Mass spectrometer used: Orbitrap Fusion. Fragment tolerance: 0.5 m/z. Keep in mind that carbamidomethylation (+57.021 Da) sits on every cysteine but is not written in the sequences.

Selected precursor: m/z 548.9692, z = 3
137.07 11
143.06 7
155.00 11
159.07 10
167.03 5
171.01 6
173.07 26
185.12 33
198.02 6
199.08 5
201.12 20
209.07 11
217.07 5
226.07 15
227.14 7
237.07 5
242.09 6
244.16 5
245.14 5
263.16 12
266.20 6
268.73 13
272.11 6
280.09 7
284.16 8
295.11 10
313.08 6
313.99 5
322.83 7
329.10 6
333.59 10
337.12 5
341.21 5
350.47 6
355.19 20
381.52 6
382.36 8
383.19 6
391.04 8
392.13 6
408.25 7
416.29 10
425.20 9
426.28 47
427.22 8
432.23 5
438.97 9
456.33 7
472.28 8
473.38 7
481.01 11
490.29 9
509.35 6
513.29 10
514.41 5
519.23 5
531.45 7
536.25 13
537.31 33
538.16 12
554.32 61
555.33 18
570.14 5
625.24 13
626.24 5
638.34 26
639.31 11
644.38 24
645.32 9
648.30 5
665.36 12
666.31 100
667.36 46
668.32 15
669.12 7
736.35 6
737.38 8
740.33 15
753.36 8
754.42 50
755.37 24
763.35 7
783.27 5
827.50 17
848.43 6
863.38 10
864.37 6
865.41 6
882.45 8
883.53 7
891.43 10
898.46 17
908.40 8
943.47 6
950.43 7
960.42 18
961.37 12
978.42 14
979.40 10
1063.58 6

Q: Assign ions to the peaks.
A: y1 +R(+10) 185.12, y2 +V 284.16, y3 +A 355.19, y4 +A 426.28, y5 +Q 554.32, y6 +L 667.36, y7 +S 754.42, y8 +Q 882.45, b2 +LR(+10) 280.09, b4 +QE 537.31, b5 +E 666.31, b5^2 333.59, b6 +P 763.35, b7 +Q 891.43, b8 +S 978.42, y2-18 266.20, y5-18 536.25, b2-17 263.16, b4-18 519.23, b5-18 648.30, b8-18 960.42, a5 638.34, y4 M+1 427.22, b4 M+1 538.16, y5 M+1 555.33, y6 M+1 668.32, y7 M+1 755.37, b8-18 M+1 961.37, b8 M+1 979.40

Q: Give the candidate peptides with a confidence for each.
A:
1) LR(+10)QEEPQSLQAAVR(+10) - 0.99

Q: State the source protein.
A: Protein PML (PML, P29590), residues 359 to 372.

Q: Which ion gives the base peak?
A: The ion at m/z 666.31 is b5, corresponding to the first 5 residues (LRQEE), charge 1+.